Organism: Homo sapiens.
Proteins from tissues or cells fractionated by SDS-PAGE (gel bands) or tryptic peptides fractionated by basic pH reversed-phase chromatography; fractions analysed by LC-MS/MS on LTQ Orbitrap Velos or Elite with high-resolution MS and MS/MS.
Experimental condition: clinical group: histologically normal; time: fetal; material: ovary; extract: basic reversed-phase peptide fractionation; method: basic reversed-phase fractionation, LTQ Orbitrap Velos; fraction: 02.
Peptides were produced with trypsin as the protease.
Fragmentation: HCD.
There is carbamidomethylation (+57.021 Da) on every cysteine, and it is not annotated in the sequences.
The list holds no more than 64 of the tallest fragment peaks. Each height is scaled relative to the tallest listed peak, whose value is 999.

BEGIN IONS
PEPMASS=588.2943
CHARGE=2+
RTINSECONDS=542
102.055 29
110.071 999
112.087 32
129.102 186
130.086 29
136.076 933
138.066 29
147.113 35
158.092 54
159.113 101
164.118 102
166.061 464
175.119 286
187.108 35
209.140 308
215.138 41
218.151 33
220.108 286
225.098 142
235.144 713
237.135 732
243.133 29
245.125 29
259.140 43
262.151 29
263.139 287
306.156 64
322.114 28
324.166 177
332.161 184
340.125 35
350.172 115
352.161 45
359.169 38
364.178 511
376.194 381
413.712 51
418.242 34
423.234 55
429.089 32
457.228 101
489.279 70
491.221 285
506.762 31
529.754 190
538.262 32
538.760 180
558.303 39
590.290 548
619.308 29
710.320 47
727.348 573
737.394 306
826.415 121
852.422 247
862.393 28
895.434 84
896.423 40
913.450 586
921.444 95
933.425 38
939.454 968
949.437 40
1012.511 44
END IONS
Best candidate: YVSVHVDNSR - 99%
Formula: C50H78N16O17 | Error: +0.8 ppm | Share of listed intensity explained: 69% | Backbone bonds with an ion: 9 of 9 | Source protein: E3 ubiquitin-protein ligase MYCBP2 (MYCBP2, O75592) | Protein positions: 3794-3803 | Precursor neutral mass: 1174.574 Da | Order not fixed by the main ion series: none
Labelled peaks: 110.071: Imm-H; 112.087: Imm-R-NH3; 136.076: Imm-Y; 158.092: y1-NH3; 159.113: internal-VS-CO; 175.119: y1; 187.108: internal-VS; 209.140: internal-VH-CO; 235.144: a2; 237.135: internal-VH; 245.125: b2-H2O; 262.151: y2; 263.139: b2; 306.156: internal-SVH-H2O; 324.166: internal-SVH; 332.161: b3-H2O; 350.172: b3; 352.161: internal-HVD; 359.169: y3-NH3; 364.178: y6++; 376.194: y3; 413.712: y7++; 423.234: internal-VSVH; 457.228: y8++; 491.221: y4; 506.762: y9++; 590.290: y5; 710.320: y6-NH3; 727.348: y6; 826.415: y7; 895.434: y8-H2O; 896.423: b8-H2O; 913.450: y8; 1012.511: y9